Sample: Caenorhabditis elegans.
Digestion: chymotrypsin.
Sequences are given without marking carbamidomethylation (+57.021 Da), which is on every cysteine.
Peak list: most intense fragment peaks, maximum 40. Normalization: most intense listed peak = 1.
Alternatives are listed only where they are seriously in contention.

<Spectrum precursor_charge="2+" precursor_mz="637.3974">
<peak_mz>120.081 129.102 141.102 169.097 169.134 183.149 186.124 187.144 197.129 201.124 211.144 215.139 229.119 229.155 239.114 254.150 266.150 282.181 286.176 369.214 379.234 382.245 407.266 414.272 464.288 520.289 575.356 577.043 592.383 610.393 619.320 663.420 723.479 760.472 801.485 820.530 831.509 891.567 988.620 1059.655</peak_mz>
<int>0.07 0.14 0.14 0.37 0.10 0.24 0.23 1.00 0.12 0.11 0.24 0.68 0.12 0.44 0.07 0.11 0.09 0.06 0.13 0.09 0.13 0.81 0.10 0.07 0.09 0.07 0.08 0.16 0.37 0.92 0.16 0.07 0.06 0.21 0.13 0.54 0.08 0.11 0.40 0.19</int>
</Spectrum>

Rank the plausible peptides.
TIAPAPLPVGKPL
How sure: firm, 99%
Competing matches: -

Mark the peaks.
int AP-CO (141.102), int AP (169.097), int GK (186.124), a2 (187.144), b2-H2O (197.129), y2-H2O (211.144), b2 (215.139), y2 (229.155), int PVG (254.150), int PAP (266.150), int IAP (282.181), b3 (286.176), int PAPL (379.234), int PVGK (382.245), int PLPV (407.266), y4 (414.272), int PLPVG (464.288), int PAPLPV (575.356), int PLPVGK (592.383), y6 (610.393), y7 (723.479), y8 (820.530), y9 (891.567), y10 (988.620), y11 (1059.655)

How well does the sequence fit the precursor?
Against the calculated m/z of 637.3976, the error is -0.2 ppm.

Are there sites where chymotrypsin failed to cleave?
The peptide contains none.